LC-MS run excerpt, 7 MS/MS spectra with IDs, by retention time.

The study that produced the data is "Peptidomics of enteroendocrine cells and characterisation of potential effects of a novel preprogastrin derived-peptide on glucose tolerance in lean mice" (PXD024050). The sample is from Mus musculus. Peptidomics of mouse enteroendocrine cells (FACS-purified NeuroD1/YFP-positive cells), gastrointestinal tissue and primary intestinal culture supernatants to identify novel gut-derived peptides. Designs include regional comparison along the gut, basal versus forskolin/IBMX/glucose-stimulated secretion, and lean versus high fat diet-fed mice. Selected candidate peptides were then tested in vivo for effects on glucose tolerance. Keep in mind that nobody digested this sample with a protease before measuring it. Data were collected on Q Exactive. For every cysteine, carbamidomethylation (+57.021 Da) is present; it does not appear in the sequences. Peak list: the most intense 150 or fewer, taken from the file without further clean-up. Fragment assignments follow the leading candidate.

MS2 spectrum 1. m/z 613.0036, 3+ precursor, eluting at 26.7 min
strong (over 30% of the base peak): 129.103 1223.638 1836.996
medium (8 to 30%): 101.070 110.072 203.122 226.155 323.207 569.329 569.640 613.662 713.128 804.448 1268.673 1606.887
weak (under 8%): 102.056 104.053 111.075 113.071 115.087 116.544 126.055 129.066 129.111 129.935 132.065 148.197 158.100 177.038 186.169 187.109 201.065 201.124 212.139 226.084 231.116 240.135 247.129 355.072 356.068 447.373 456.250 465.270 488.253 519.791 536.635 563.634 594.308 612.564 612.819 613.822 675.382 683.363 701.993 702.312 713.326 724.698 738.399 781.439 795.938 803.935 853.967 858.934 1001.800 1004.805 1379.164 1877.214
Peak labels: 247.129 -> y2, 569.329 -> y5, 675.382 -> y14++, 1606.887 -> y16, 803.935 -> y16++, 231.116 -> b2, 488.253 -> b4, 465.270 -> b8++, 1268.673 -> b13, 683.363 -> b14++, 795.938 -> b16++, 203.122 -> a2, 1836.996 -> p, 323.207 -> internal PPK, 101.070 -> imm. Q, 102.056 -> imm. E, 104.053 -> imm. M
Top hit: MVKEQKGKGPGGAPPKDL, fairly high
Modified residues: none | Cleavages seen: 6 of 17

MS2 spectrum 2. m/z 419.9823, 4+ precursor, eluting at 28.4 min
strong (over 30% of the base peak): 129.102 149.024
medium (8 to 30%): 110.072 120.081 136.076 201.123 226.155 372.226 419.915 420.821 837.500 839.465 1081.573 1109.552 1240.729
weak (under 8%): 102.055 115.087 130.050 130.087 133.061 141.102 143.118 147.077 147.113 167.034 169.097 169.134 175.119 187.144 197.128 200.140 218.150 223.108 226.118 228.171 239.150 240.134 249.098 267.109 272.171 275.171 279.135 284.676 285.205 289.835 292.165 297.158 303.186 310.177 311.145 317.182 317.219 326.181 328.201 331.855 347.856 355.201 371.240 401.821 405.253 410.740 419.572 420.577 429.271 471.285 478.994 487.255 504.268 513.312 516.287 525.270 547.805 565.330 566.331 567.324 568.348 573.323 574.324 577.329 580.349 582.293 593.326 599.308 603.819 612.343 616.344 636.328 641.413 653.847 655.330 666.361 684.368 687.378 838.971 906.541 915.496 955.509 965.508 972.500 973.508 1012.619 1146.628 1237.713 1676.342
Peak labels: 147.077 -> y1, 275.171 -> y2, 372.226 -> y3, 471.285 -> y4, 568.348 -> y5, 284.676 -> y5++, 285.205 -> b2, 687.378 -> b6, 915.496 -> b8, 972.500 -> b9, 1109.552 -> b10, 603.819 -> b11++, 130.050 -> y1-NH3, 355.201 -> y3-NH3, 487.255 -> y9-NH3++, 1081.573 -> a10, 110.072 -> imm. H, 973.508 -> b9 iso1
Top hit: RKISSDLDGHPVPKQ, high
Modified residues: none | Cleavages seen: 9 of 14

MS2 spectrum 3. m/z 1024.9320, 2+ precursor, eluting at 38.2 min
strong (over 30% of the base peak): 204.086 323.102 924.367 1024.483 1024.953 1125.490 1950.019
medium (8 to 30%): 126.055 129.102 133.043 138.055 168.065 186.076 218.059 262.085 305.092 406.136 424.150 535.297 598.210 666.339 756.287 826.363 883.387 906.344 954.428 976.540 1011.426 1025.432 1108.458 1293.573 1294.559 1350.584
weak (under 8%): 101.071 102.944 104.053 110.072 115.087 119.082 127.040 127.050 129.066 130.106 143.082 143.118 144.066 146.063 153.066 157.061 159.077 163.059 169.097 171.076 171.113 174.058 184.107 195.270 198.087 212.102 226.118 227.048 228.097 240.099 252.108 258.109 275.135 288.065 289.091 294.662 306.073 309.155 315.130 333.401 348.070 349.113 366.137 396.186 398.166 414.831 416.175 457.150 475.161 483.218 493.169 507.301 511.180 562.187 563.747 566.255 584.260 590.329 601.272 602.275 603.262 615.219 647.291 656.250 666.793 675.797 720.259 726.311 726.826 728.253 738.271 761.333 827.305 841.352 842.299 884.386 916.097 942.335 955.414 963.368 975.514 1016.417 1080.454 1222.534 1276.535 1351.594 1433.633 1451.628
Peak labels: 323.102 -> y3, 424.150 -> y4, 511.180 -> y5, 598.210 -> y6, 756.287 -> y8, 827.305 -> y9, 924.367 -> y10, 171.113 -> b2, 535.297 -> b5, 666.339 -> b6, 826.363 -> b7, 883.387 -> b8, 954.428 -> b9, 1011.426 -> b10, 1125.490 -> b11, 1222.534 -> b12, 1293.573 -> b13, 647.291 -> b13++, 1350.584 -> b14, 675.797 -> b14++, 1451.628 -> b15, 305.092 -> y3-H2O, 406.136 -> y4-H2O, 493.169 -> y5-H2O, 738.271 -> y8-H2O, 906.344 -> y10-H2O, 1108.458 -> b11-NH3, 603.262 -> b12-NH3++, 1276.535 -> b13-NH3, 666.793 -> b14-H2O++, 1433.633 -> b15-H2O, 761.333 -> b16-NH3++, 143.118 -> a2, 507.301 -> a5, 1016.417 -> p-NH3++, 101.071 -> internal GA-CO, 129.066 -> internal GA, 159.077 -> internal GT, 169.097 -> internal PA, 184.107 -> internal NP-CO, 212.102 -> internal NP, 218.059 -> internal CG, 226.118 -> internal PAG, 252.108 -> internal NH, 262.085 -> internal TC, 349.113 -> internal STC, 104.053 -> imm. M, 110.072 -> imm. H, 133.043 -> imm. C(cam), 884.386 -> b8 iso1, 1351.594 -> b14 iso1
Top hit: AVINHMCGAGNPAGTSSTCGS, high
Modified residues: only the fixed ones | Cleavages seen: 15 of 20

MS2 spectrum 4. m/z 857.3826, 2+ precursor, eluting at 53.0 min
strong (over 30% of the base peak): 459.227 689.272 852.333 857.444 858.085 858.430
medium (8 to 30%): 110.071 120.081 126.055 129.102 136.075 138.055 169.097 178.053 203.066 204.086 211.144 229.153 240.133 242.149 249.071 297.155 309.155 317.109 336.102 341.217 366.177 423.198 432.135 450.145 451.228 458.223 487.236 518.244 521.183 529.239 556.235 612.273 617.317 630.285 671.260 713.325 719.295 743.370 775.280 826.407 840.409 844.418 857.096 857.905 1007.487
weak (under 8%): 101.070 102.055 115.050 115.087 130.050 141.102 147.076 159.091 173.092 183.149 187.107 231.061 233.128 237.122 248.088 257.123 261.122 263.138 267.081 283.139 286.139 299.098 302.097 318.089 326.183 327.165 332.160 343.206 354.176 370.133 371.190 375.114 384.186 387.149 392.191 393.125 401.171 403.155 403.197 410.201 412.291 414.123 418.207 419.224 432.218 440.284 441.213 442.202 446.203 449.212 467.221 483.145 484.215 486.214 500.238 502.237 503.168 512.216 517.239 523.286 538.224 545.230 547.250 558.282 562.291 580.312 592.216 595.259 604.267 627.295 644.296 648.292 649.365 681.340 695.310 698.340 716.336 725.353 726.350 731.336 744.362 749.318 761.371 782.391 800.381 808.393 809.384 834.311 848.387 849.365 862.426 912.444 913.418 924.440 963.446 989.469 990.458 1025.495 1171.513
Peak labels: 249.071 -> y2, 336.102 -> y3, 393.125 -> y4, 450.145 -> y5, 521.183 -> y6, 592.216 -> y7, 689.272 -> y8, 852.333 -> y9, 547.250 -> b6, 648.292 -> b7, 862.426 -> b9, 1025.495 -> b10, 231.061 -> y2-H2O, 318.089 -> y3-H2O, 375.114 -> y4-H2O, 432.135 -> y5-H2O, 503.168 -> y6-H2O, 671.260 -> y8-H2O, 529.239 -> b6-H2O, 630.285 -> b7-H2O, 731.336 -> b8-H2O, 844.418 -> b9-H2O, 1007.487 -> b10-H2O, 237.122 -> a2, 240.133 -> internal PAA, 257.123 -> internal AAGG, 283.139 -> internal GPGA, 297.155 -> internal PAAG, 317.109 -> internal GGSD, 327.165 -> internal PGAT, 332.160 -> internal YPA, 354.176 -> internal PAAGG, 403.197 -> internal YPAA, 136.075 -> imm. Y
Top hit: TYGPGATTIYPAAGGSDD, fairly high
Modified residues: none | Cleavages seen: 10 of 17

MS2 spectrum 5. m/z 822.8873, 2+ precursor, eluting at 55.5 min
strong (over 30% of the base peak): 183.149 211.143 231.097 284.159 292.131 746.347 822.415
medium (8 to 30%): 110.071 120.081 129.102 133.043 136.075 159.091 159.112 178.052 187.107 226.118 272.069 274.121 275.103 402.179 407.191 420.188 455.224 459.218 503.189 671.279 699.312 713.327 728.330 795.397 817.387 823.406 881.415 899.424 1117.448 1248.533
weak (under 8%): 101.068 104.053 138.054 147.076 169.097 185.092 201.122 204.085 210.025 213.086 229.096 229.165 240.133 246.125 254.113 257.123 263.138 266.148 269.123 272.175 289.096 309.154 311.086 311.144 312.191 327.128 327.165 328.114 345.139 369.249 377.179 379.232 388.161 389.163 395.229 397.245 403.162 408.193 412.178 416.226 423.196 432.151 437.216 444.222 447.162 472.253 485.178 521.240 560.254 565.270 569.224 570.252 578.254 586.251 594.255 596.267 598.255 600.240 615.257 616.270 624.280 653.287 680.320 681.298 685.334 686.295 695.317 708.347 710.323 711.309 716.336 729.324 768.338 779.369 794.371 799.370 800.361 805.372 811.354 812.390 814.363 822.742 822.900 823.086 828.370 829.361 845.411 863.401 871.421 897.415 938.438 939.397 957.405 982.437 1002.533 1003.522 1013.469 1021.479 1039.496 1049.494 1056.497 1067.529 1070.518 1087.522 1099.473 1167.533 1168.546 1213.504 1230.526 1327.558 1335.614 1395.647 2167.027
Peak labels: 292.131 -> y2, 420.188 -> y3, 521.240 -> y4, 578.254 -> y5, 746.347 -> y7, 817.387 -> y8, 1248.533 -> y12, 187.107 -> b2, 284.159 -> b3, 397.245 -> b4, 899.424 -> b9, 1067.529 -> b11, 274.121 -> y2-H2O, 402.179 -> y3-H2O, 403.162 -> y3-NH3, 560.254 -> y5-H2O, 728.330 -> y7-H2O, 729.324 -> y7-NH3, 799.370 -> y8-H2O, 800.361 -> y8-NH3, 1230.526 -> y12-H2O, 169.097 -> b2-H2O, 266.148 -> b3-H2O, 379.232 -> b4-H2O, 881.415 -> b9-H2O, 1049.494 -> b11-H2O, 1335.614 -> b14-H2O, 159.112 -> a2, 369.249 -> a4, 814.363 -> p-NH3++, 226.118 -> internal PAG, 240.133 -> internal APA, 327.165 -> internal PAGT, 395.229 -> internal PLPS, 432.151 -> internal PSSC, 447.162 -> internal GTQC, 455.224 -> internal PAGTQ, 503.189 -> internal PSSCA, 600.240 -> internal PSSCAP, 615.257 -> internal PAGTQC, 133.043 -> imm. C(cam)
Top hit: SVPLPSSCAPAGTQCL, high
Modified residues: only the fixed ones | Cleavages seen: 9 of 15

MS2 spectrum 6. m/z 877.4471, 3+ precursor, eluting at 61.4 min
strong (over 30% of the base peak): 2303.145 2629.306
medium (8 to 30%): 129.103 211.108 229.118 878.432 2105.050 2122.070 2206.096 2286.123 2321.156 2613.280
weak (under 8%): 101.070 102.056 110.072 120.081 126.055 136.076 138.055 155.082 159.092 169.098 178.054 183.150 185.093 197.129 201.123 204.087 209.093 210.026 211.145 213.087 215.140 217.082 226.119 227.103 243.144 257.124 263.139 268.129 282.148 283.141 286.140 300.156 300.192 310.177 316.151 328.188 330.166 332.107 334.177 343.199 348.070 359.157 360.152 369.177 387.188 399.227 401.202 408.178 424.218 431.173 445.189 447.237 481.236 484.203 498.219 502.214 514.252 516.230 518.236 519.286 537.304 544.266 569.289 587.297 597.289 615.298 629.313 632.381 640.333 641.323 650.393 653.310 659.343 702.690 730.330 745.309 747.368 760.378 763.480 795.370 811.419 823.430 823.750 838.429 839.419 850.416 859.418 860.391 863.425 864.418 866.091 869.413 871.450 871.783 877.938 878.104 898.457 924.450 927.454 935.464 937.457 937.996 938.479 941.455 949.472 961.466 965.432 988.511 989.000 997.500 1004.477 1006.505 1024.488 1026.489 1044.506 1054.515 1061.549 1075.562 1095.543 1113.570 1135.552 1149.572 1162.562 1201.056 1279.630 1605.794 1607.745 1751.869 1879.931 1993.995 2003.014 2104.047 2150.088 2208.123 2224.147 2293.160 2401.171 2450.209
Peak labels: 310.177 -> y2, 424.218 -> y3, 481.236 -> y4, 1026.489 -> y9, 640.333 -> y11++, 1751.869 -> y15, 2206.096 -> y19, 2303.145 -> y20, 229.118 -> b2, 328.188 -> b3, 937.996 -> b17++, 2003.014 -> b18, 2150.088 -> b19, 1075.562 -> b19++, 2321.156 -> b21, 1605.794 -> y14-H2O, 989.000 -> y17-H2O++, 2286.123 -> y20-NH3, 211.108 -> b2-H2O, 1095.543 -> b20-NH3++, 102.056 -> a1, 201.123 -> a2, 300.192 -> a3, 2293.160 -> a21, 871.450 -> p-H2O+++, 871.783 -> p-NH3+++, 447.237 -> internal FGNK, 101.070 -> imm. Q, 120.081 -> imm. F, 136.076 -> imm. Y, 159.092 -> imm. W
Top hit: (+42.01)-SVVPPNRSQTGWPRGVNQFGNKY, fairly high
Modified residues: acetylation on the N-terminus | Cleavages seen: 11 of 22

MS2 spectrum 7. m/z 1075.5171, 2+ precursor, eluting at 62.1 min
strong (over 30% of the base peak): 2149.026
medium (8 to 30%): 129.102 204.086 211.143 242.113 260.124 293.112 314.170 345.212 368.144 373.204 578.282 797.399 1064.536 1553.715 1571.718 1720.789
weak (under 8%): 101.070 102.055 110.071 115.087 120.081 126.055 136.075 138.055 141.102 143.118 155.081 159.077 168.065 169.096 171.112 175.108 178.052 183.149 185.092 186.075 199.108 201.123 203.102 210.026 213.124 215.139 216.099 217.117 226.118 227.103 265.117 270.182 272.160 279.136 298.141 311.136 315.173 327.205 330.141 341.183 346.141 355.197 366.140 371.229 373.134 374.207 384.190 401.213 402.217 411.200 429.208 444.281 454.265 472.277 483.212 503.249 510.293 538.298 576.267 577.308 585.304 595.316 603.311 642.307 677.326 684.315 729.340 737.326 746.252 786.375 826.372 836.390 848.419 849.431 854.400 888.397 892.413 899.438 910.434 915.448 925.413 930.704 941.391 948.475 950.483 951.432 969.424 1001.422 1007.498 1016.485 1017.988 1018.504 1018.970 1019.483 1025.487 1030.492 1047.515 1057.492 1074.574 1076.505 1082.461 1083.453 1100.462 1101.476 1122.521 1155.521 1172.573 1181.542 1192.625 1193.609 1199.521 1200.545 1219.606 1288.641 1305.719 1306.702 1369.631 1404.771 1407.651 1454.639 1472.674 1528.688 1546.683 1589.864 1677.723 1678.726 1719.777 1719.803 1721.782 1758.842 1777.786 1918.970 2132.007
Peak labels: 538.298 -> y4, 950.483 -> y8, 1007.498 -> y9, 1064.536 -> y10, 1192.625 -> y11, 1305.719 -> y12, 1404.771 -> y13, 1589.864 -> y15, 1017.988 -> y19++, 746.252 -> b7, 1200.545 -> b12, 1047.515 -> y10-NH3, 941.391 -> b9-NH3, 101.070 -> imm. Q, 136.075 -> imm. Y
Top hit: DDSQDNAVLKGGPLSDSYRL, fairly high
Modified residues: none | Cleavages seen: 9 of 19